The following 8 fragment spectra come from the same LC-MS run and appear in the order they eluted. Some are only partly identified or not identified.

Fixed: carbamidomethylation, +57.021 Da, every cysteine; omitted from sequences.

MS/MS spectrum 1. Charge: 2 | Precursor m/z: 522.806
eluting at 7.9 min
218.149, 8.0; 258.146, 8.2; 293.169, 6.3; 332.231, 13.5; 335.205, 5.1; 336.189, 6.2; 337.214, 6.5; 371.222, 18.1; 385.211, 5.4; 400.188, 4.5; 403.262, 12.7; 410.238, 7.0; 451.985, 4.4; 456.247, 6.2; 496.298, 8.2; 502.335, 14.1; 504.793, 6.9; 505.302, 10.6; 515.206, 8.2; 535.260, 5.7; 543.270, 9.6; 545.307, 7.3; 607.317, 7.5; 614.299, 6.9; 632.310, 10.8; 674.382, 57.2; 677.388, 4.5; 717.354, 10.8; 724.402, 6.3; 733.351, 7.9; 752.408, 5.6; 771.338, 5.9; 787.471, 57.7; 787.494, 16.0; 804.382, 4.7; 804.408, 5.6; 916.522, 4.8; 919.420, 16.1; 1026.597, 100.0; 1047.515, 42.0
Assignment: EKLGDVAGKK (secure, 99%)
Protein match: Aspartate carbamoyltransferase catalytic subunit (pyrB, A5FB79)
Peak labels: 258.146 is b2, 332.231 is y3, 371.222 is b3, 385.211 is int LGDV, 403.262 is y4, 410.238 is b4-H2O, 502.335 is y5, 543.270 is b5, 674.382 is y7, 752.408 is b8-H2O, 787.471 is y8

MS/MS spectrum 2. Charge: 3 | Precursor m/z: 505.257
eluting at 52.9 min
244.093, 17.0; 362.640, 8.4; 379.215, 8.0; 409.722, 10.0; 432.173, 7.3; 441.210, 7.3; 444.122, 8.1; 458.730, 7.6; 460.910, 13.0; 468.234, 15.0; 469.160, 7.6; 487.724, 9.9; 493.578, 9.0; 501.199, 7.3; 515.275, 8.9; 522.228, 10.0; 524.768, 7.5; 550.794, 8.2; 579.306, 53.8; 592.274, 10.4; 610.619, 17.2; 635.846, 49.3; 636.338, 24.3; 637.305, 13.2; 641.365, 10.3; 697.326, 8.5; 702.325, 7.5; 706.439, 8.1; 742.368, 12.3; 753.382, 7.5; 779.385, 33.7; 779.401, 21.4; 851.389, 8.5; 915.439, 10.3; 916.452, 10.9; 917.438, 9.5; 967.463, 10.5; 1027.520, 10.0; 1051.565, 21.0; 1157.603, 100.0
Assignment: DQLGALHSFETAPK (probable, 90%)
Protein match: Periplasmic binding protein (Fjoh_2323, A5FHG5)
Peak labels: 244.093 is b2, 458.730 is y8++, 515.275 is y9++, 550.794 is y10++, 579.306 is y11++, 635.846 is y12++, 779.401 is y7, 916.452 is y8, 1157.603 is y11

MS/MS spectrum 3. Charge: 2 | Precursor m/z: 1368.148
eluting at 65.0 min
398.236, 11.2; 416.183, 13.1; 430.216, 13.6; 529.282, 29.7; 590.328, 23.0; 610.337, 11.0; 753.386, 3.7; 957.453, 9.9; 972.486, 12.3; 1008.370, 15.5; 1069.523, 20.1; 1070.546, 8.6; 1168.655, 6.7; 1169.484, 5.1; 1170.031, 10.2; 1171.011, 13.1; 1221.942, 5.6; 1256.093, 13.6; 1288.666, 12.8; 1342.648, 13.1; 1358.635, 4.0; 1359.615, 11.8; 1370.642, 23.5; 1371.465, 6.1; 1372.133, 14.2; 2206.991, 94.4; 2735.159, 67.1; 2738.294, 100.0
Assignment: INAVMPDGTAVTTM[Oxidation]DAQSYYTTVGGR (uncertain, 60%); else none of these (uncertain, 40%)
Peak labels: 398.236 is b4, 529.282 is b5, 590.328 is y6, 753.386 is y7, 1069.523 is b11, 1359.615 is precursor-NH3++, 2206.991 is y21

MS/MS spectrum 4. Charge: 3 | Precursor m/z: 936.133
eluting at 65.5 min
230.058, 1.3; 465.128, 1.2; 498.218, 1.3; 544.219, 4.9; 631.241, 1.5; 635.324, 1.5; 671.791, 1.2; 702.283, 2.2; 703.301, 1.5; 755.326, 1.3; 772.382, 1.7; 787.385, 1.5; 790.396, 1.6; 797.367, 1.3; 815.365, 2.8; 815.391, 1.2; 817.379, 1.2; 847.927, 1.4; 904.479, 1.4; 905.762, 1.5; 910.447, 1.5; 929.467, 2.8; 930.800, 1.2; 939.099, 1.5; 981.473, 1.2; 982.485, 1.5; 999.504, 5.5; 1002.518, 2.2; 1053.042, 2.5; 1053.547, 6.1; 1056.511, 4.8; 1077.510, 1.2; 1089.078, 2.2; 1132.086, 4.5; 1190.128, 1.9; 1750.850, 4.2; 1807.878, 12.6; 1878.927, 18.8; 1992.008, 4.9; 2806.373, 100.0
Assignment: EGEDISALLAGGDAPAAEAPKADAPAAEAK (probable, 90%)
Protein match: Dihydrolipoamide acetyltransferase component of pyruvate dehydrogenase complex (SAMN05444388_101382, A0A1M5GET9)
Peak labels: 544.219 is b5, 702.283 is b7, 772.382 is y8, 787.385 is a8, 797.367 is b8-H2O, 815.365 is b8, 910.447 is b9-H2O, 981.473 is b10-H2O, 982.485 is b21++, 999.504 is b10, 1053.042 is y23++, 1053.547 is y23++ isotope, 1056.511 is b11, 1132.086 is y25++, 1750.850 is y19, 1807.878 is y20, 1878.927 is y21, 1992.008 is y22, 2806.373 is precursor

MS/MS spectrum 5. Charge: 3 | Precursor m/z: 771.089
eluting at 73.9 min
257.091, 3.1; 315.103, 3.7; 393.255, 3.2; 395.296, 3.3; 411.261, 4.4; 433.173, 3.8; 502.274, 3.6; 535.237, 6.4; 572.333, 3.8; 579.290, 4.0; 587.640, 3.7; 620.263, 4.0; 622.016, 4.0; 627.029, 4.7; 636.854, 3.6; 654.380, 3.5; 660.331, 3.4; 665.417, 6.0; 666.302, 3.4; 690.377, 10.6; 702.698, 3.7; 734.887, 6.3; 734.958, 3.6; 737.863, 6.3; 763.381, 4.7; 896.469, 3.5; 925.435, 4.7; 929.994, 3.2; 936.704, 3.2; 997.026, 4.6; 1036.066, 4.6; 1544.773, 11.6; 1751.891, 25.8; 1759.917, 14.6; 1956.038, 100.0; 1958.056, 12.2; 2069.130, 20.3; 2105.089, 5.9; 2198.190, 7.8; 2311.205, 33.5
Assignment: IELPVITGSENESAIDINKLR (probable, 90%)
Protein match: Citrate synthase (SAMN05444388_103357, A0A1M5L6G4)
Peak labels: 411.261 is int PVIT, 636.854 is y11++, 665.417 is b6, 690.377 is y19+++, 929.994 is y17++, 1759.917 is y16, 1956.038 is y18, 2069.130 is y19, 2198.190 is y20

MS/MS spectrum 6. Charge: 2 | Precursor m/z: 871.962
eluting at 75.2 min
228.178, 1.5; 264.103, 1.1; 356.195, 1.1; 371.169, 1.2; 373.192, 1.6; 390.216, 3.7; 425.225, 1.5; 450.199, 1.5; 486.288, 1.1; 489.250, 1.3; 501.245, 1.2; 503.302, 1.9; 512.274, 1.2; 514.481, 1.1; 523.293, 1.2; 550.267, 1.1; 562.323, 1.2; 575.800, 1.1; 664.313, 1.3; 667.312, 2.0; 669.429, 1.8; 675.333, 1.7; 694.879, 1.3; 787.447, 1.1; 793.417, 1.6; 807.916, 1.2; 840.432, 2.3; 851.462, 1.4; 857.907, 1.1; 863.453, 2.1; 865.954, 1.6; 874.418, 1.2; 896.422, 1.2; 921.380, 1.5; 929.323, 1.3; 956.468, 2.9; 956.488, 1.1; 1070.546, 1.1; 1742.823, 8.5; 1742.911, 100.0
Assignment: KNFLGNIYAEADIFK (probable, 90%)
Protein match: TonB-linked outer membrane protein, SusC/RagA family (SAMN05444388_102529, A0A1M5JH18)
Peak labels: 373.192 is b3-NH3, 390.216 is b3, 503.302 is b4, 575.800 is b10++, 787.447 is b7, 793.417 is y7, 807.916 is y14++, 863.453 is precursor-NH3++, 956.468 is y8, 1742.911 is precursor

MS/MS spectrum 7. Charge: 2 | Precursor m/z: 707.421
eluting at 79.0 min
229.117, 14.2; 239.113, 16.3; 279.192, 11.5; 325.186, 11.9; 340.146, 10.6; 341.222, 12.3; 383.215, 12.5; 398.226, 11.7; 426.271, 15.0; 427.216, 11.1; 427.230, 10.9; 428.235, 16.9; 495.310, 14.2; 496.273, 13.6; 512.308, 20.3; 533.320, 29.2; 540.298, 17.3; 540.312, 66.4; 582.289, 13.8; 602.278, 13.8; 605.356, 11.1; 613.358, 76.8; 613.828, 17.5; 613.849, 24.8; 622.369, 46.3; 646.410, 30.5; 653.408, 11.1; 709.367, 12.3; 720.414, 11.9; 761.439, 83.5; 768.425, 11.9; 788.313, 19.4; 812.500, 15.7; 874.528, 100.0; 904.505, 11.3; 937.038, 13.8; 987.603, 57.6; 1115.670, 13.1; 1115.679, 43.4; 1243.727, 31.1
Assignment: AVQQLIDLLTATK (secure, 99%)
Protein match: dITP/XTP pyrophosphatase (Fjoh_2403, A5FH89)
Peak labels: 229.117 is int ID, 427.230 is b4, 533.320 is y5, 540.312 is b5, 613.358 is y11-H2O++, 613.849 is y11-NH3++, 622.369 is y11++, 646.410 is y6, 653.408 is b6, 761.439 is y7, 768.425 is b7, 874.528 is y8, 987.603 is y9, 1115.670 is y10, 1243.727 is y11

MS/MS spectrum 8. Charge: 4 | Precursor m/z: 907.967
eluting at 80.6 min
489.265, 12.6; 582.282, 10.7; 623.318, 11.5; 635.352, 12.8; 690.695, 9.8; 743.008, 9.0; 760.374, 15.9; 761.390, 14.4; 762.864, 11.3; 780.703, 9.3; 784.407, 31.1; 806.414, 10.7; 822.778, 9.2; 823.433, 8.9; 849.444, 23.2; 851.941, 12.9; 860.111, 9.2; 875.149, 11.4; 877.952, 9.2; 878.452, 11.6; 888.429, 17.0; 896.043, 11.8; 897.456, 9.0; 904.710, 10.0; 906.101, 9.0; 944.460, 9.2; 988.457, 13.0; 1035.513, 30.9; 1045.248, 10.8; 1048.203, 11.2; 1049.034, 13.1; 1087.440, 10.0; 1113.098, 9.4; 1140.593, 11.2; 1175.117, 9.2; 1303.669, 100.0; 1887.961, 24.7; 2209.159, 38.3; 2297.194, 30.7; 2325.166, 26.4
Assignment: LQGTNAEIAKELIDNSGMPILSAVQFQEAADQVK (uncertain, 60%); else none of these (uncertain, 40%)
Peak labels: 489.265 is y4, 582.282 is y10++, 623.318 is y11-NH3++, 760.374 is y7, 849.444 is b16++, 877.952 is b17++, 878.452 is b17++ isotope, 888.429 is y8, 1035.513 is y9, 1175.117 is b23-H2O++, 2209.159 is b21

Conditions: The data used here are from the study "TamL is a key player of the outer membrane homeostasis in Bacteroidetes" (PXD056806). In terms of species, the sample is from Flavobacterium johnsoniae. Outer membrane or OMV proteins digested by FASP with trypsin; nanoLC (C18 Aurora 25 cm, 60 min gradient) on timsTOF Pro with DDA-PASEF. Experimental condition: medium: CYE medium. Protease for the digest: trypsin. Source instrument: timsTOF Pro.